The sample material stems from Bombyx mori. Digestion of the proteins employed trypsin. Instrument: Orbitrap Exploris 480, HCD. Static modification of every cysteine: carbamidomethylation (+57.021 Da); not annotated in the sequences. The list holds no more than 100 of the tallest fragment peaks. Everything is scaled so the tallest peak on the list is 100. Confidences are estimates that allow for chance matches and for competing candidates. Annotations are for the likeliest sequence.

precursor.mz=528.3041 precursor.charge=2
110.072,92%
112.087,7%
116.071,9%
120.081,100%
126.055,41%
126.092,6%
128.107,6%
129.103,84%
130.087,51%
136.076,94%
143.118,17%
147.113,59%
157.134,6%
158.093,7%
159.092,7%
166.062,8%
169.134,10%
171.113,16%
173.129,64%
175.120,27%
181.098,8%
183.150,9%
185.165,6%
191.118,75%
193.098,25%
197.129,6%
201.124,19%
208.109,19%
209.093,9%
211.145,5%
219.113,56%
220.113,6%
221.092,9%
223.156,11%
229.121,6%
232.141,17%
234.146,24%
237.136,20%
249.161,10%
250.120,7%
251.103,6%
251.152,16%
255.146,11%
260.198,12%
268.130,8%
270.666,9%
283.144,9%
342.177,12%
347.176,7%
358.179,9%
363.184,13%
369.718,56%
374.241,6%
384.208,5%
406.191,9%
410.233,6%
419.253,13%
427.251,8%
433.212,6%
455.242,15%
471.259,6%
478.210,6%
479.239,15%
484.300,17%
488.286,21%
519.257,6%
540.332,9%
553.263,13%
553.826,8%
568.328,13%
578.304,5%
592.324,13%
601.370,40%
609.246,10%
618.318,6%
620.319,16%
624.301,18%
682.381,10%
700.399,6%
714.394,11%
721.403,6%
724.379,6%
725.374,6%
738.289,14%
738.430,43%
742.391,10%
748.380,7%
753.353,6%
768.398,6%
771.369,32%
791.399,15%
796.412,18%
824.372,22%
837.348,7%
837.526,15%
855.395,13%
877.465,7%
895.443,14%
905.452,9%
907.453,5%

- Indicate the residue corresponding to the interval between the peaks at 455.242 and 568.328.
  Taking the difference yields 113.086, in agreement with leucine or isoleucine (L/I), residue mass 113.084.

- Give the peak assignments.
  immonium F 120.081; immonium H 110.072; y1-H2O 129.103; a2 191.118; y1 147.113; b2 219.113; y6^2 369.718; y1-NH3 130.087; y6 738.430; y5 601.370; y4 488.286; b7 796.412; internal-HLNN 479.239; b4 455.242; b5 568.328; y7^2 419.253; y2 260.198; internal-LNN 342.177; a5 540.332; y6-NH3 721.403; y3 374.241; y4-NH3 471.259; internal-FVH 384.208

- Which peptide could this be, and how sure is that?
  AFVHLNNLK
Match confidence: almost certain

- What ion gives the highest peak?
  The signal at m/z 120.081 corresponds to immonium F, namely the immonium ion of phenylalanine.

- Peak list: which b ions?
  b2, b4, b5 and b7.

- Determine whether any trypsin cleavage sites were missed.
  No missed sites.

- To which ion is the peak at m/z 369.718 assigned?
  What appears at m/z 369.718 is y6^2, namely the last 6 residues (HLNNLK), charge 2+.